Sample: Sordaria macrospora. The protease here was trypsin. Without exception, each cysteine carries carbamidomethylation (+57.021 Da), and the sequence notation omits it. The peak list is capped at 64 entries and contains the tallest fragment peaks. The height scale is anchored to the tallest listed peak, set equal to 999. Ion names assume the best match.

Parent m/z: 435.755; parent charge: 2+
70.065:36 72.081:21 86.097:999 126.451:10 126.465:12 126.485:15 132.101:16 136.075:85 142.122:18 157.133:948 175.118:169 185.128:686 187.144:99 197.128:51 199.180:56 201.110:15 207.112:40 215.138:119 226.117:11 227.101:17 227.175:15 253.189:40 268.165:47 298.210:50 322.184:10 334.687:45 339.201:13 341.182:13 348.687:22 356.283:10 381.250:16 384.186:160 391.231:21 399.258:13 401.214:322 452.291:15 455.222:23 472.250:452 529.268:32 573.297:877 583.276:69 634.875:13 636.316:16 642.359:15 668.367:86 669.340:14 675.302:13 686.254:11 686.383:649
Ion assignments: 175.118 [y1 +R], 401.214 [y3 +PE], 472.250 [y4 +A], 573.297 [y5 +T], 686.383 [y6 +L], 185.128 [b2 +AL], 298.210 [b3 +L], 399.258 [b4 +T], 384.186 [y3-NH3], 455.222 [y4-NH3], 668.367 [y6-H2O], 334.687 [y6-H2O²⁺], 391.231 [y7-H2O²⁺], 381.250 [b4-H2O], 157.133 [a2], 187.144 [int LT-CO], 197.128 [int LT-H2O], 199.180 [int LL-CO], 215.138 [int LT], 227.101 [int PE], 227.175 [int LL], 70.065 [imm P], 86.097 [imm L/I]
Rank 1: ALLTAPER (prob. 99%)
PTMs: none
Stretches of unproven order: A1-L2, P6-E7